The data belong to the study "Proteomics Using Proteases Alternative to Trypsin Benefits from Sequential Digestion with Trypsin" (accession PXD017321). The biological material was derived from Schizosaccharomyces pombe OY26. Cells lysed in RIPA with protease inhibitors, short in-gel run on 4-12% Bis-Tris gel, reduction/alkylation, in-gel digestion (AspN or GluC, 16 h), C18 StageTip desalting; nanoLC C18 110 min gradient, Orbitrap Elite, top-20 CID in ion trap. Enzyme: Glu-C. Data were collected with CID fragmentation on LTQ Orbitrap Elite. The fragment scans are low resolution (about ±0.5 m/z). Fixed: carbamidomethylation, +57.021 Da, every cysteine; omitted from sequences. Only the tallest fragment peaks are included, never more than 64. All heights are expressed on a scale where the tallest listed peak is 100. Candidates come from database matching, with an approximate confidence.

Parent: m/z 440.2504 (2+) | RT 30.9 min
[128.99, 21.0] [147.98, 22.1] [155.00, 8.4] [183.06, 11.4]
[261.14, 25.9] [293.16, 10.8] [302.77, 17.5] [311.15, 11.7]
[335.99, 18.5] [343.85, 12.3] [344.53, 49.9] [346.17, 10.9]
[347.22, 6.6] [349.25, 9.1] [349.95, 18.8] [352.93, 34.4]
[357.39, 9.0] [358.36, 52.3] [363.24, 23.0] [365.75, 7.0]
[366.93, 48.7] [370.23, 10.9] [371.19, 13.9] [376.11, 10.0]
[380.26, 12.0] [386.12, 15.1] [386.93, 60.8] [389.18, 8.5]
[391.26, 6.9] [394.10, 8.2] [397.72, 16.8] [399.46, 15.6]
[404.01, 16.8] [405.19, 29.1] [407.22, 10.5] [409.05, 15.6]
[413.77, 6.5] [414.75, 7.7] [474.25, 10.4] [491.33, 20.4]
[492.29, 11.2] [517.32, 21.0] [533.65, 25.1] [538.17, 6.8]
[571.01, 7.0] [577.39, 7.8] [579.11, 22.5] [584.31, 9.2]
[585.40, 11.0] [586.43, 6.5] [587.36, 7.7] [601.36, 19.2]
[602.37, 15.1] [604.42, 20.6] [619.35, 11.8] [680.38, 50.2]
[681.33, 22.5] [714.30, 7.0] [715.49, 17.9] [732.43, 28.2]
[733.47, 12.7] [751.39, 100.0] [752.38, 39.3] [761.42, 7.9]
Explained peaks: 147.98 = y1+, 183.06 = b2-NH3+, 261.14 = y2+, 346.17 = b3-NH3+, 363.24 = b3+, 366.93 = b6++, 371.19 = y3-H2O+, 389.18 = y3+, 474.25 = b4-NH3+, 491.33 = b4+, 517.32 = y4+, 601.36 = b5-H2O+, 619.35 = b5+, 680.38 = y5+, 681.33 = y5+ M+1, 714.30 = b6-H2O+, 732.43 = b6+, 733.47 = b6+ M+1, 751.39 = y6+, 752.38 = y6+ M+1
Rank 1: KAYKQLE
Certainty: near certain, 99%
Modified residues: none
Chemical formula: C40H66N10O12
Share of listed intensity explained: 42%
Bonds covered: 6 of 6
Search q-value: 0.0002
Taxon: Schizosaccharomyces pombe
Order not shown by the fragments: none